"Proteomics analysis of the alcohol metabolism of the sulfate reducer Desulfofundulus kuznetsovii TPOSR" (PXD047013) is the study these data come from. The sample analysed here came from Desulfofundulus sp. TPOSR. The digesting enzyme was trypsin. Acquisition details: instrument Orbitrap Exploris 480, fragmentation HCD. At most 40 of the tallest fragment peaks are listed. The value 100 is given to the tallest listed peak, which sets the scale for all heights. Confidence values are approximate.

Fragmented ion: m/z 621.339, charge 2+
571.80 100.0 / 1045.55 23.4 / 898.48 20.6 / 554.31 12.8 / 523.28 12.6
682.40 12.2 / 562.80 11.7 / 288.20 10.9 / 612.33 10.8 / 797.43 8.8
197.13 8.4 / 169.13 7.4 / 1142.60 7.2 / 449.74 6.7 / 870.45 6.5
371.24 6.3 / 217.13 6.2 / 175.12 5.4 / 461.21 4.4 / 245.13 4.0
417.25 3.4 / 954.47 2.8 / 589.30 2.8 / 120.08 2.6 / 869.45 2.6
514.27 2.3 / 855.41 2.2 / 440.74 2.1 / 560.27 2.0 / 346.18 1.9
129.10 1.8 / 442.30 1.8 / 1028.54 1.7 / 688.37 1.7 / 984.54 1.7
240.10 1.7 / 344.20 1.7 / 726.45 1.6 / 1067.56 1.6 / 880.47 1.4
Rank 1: VPFTDKHELR - very strong, 99%
Mods: none | Theoretical neutral mass: 1240.6564 Da | Explained intensity: 91% | Bonds covered: 9 of 9 | Source protein: Phenylacetate-coenzyme A ligase (SAMN02745219_00225, A0A1M6APC6) | Protein positions: 63-72 | Measured neutral mass: 1240.663 Da
What each peak is: immonium F at 120.08; a2 at 169.13; y1 at 175.12; b2 at 197.13; internal-PF-CO at 217.13; internal-PF at 245.13; y2 at 288.20; b3 at 344.20; internal-PFT at 346.18; y3 at 417.25; y7-H2O^2 at 440.74; y7^2 at 449.74; internal-PFTD at 461.21; y8-H2O^2 at 514.27; y8^2 at 523.28; y4 at 554.31; b5 at 560.27; y9-H2O^2 at 562.80; y9^2 at 571.80; internal-PFTDK at 589.30; p-H2O^2 at 612.33; y5 at 682.40; b6 at 688.37; y6 at 797.43; y7-H2O at 880.47; y7 at 898.48; b8 at 954.47; y8 at 1045.55; b9 at 1067.56; y9 at 1142.60